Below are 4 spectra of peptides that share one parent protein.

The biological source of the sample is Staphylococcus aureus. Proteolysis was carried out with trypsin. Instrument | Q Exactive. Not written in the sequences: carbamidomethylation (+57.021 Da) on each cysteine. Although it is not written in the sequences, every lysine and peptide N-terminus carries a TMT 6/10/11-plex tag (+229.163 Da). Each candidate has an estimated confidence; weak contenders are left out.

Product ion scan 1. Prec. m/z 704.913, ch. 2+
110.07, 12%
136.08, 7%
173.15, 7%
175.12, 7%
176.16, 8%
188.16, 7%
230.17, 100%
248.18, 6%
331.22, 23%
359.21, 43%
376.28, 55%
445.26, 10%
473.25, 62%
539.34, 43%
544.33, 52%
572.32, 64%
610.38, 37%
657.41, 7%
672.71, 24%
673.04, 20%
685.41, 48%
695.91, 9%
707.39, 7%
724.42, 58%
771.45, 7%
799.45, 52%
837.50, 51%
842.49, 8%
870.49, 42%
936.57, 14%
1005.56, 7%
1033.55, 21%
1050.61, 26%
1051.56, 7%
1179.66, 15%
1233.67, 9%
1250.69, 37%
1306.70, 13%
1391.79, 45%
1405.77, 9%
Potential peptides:
- ENVLNAYK - almost certain
Assigned peaks:
110.07, 12% none
136.08, 7% imm Y
173.15, 7% none
175.12, 7% none
176.16, 8% none
188.16, 7% none
230.17, 100% cleaved tag
248.18, 6% none
331.22, 23% a1
359.21, 43% b1
376.28, 55% y1
445.26, 10% a2
473.25, 62% b2
539.34, 43% y2
544.33, 52% a3
572.32, 64% b3
610.38, 37% y3
657.41, 7% a4
672.71, 24% none
673.04, 20% none
685.41, 48% b4
695.91, 9% precursor-H2O^2
707.39, 7% y4-NH3
724.42, 58% y4
771.45, 7% a5
799.45, 52% b5
837.50, 51% y5
842.49, 8% a6
870.49, 42% b6
936.57, 14% y6
1005.56, 7% a7
1033.55, 21% b7
1050.61, 26% y7
1051.56, 7% none
1179.66, 15% none
1233.67, 9% none
1250.69, 37% none
1306.70, 13% none
1391.79, 45% none
1405.77, 9% none

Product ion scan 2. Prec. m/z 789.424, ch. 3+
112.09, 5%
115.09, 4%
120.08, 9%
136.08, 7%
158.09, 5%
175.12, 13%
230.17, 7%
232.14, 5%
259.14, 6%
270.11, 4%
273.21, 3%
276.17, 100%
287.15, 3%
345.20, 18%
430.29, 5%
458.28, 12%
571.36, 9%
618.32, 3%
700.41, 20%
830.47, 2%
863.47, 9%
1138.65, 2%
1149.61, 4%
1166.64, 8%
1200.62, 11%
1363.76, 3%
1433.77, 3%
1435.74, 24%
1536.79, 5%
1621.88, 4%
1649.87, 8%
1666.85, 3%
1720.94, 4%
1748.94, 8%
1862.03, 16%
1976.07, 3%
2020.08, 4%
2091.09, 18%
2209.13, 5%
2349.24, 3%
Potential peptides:
- DIIEYFRPGDTLVLNDTR - almost certain
Assigned peaks:
112.09, 5% imm R-NH3
115.09, 4% none
120.08, 9% imm F
136.08, 7% imm Y
158.09, 5% y1-NH3
175.12, 13% y1
230.17, 7% cleaved tag
232.14, 5% none
259.14, 6% y2-NH3
270.11, 4% internal PGD
273.21, 3% none
276.17, 100% y2
287.15, 3% none
345.20, 18% b1
430.29, 5% a2
458.28, 12% b2
571.36, 9% b3
618.32, 3% y5
700.41, 20% b4
830.47, 2% y7
863.47, 9% b5
1138.65, 2% a7
1149.61, 4% b7-NH3
1166.64, 8% b7
1200.62, 11% y11
1363.76, 3% none
1433.77, 3% none
1435.74, 24% b10
1536.79, 5% b11
1621.88, 4% a12
1649.87, 8% b12
1666.85, 3% y14
1720.94, 4% a13
1748.94, 8% b13
1862.03, 16% b14
1976.07, 3% b15
2020.08, 4% none
2091.09, 18% b16
2209.13, 5% none
2349.24, 3% none

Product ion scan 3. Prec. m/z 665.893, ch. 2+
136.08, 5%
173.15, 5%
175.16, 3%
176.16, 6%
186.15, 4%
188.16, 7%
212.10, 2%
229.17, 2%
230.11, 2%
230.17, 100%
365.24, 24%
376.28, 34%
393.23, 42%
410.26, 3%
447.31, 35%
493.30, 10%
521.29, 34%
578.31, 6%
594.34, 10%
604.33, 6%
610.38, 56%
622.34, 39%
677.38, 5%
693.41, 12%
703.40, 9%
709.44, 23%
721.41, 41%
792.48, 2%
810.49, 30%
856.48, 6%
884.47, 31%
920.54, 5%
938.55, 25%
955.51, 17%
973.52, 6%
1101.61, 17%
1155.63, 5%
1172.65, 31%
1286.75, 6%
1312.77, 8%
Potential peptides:
- YQTVYAK - almost certain
Assigned peaks:
136.08, 5% imm Y
173.15, 5% none
175.16, 3% none
176.16, 6% none
186.15, 4% none
188.16, 7% none
212.10, 2% internal QT-H2O
229.17, 2% none
230.11, 2% internal QT
230.17, 100% cleaved tag
365.24, 24% a1
376.28, 34% y1
393.23, 42% b1
410.26, 3% none
447.31, 35% y2
493.30, 10% a2
521.29, 34% b2
578.31, 6% none
594.34, 10% a3
604.33, 6% b3-H2O
610.38, 56% y3
622.34, 39% b3
677.38, 5% none
693.41, 12% a4
703.40, 9% b4-H2O
709.44, 23% y4
721.41, 41% b4
792.48, 2% y5-H2O
810.49, 30% y5
856.48, 6% a5
884.47, 31% b5
920.54, 5% y6-H2O
938.55, 25% y6
955.51, 17% b6
973.52, 6% none
1101.61, 17% none
1155.63, 5% none
1172.65, 31% none
1286.75, 6% none
1312.77, 8% none

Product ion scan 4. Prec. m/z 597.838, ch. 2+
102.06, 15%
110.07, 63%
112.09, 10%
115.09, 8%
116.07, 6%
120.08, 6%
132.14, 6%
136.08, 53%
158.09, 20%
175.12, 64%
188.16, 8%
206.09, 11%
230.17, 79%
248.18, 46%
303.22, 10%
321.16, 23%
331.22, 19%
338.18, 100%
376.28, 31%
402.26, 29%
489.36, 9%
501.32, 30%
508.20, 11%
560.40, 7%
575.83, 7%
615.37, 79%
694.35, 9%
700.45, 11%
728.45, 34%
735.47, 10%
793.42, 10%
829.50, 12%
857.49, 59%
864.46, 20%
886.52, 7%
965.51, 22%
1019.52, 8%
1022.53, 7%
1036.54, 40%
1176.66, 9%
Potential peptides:
- TAVNLEYR - almost certain
Assigned peaks:
102.06, 15% imm E
110.07, 63% none
112.09, 10% imm R-NH3
115.09, 8% none
116.07, 6% none
120.08, 6% none
132.14, 6% none
136.08, 53% imm Y
158.09, 20% y1-NH3
175.12, 64% y1
188.16, 8% none
206.09, 11% none
230.17, 79% cleaved tag
248.18, 46% none
303.22, 10% a1
321.16, 23% y2-NH3
331.22, 19% b1
338.18, 100% y2
376.28, 31% none
402.26, 29% b2
489.36, 9% none
501.32, 30% b3
508.20, 11% none
560.40, 7% none
575.83, 7% none
615.37, 79% b4
694.35, 9% y5
700.45, 11% a5
728.45, 34% b5
735.47, 10% none
793.42, 10% y6
829.50, 12% a6
857.49, 59% b6
864.46, 20% y7
886.52, 7% none
965.51, 22% none
1019.52, 8% none
1022.53, 7% none
1036.54, 40% none
1176.66, 9% none

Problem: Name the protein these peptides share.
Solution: S-adenosylmethionine:tRNA ribosyltransferase-isomerase (queA, P65950).

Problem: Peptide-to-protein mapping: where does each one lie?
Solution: DIIEYFRPGDTLVLNDTR (45-62), YQTVYAK (164-170), ENVLNAYK (315-322), TAVNLEYR (323-330).

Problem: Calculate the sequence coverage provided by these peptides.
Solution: The protein has 341 residues and they cover 41 of them (12%).